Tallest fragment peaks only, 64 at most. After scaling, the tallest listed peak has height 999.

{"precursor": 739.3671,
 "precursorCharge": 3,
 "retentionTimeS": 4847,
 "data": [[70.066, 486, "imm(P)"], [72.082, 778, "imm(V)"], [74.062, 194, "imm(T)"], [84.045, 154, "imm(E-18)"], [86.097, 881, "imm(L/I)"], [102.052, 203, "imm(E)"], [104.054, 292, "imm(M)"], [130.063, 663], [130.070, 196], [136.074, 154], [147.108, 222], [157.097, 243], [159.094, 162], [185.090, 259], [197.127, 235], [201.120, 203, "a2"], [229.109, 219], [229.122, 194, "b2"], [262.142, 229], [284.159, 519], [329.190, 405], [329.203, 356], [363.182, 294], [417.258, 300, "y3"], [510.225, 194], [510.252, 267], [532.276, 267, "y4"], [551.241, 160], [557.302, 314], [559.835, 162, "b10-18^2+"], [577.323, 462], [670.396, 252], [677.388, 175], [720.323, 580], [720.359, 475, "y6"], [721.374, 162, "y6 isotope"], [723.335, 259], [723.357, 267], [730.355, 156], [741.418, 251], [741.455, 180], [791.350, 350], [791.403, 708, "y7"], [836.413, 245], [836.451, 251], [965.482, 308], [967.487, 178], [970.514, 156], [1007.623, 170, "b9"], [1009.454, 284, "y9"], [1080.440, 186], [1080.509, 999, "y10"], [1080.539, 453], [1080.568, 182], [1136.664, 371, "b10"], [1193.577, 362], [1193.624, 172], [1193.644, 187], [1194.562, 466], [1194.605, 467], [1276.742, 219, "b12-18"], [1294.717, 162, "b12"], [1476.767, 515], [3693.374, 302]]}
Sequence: DIILRPVVTEASMAGMDNKR (strong, 90%)
Formula: C93H162N28O30S2 | Theoretical neutral mass: 2215.1453 Da | Mass error: -29.7 ppm | Bonds covered: 9 of 19 | Protein: Large ribosomal subunit protein uL23 (rplW, A5VLK3) | Residues: 5-24 | Neutral mass: 2215.079 Da

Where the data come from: Sample conditions: organism: Lactobacillus reuteri; strain: ATCC 23272; material: cell pellet; time: 60 h growth; medium: MRS broth, anaerobic. Digested with trypsin. The mass spectrometer was TripleTOF 5600.